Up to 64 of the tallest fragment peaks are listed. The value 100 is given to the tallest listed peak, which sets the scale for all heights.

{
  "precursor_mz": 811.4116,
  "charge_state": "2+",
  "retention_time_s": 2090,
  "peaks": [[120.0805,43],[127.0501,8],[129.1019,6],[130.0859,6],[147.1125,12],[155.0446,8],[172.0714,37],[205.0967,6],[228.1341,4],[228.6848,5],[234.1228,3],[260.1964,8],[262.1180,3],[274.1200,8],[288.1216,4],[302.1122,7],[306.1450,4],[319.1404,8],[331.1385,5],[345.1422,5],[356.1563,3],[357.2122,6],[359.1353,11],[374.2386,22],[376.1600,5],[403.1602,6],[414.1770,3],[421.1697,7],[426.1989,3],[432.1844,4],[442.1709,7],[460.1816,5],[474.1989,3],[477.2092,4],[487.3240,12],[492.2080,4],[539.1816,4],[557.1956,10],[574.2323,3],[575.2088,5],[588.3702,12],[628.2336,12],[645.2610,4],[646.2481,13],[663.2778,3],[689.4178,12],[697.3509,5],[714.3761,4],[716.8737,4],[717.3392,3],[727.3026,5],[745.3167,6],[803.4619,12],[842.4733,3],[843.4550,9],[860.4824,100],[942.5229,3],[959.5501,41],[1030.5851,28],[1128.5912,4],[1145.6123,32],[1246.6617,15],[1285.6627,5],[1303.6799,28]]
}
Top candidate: no reliable match
Precursor neutral mass: 1620.809 Da

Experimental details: The enzyme used for digestion was trypsin. The instrument in this experiment was Q Exactive HF; ions were fragmented by HCD.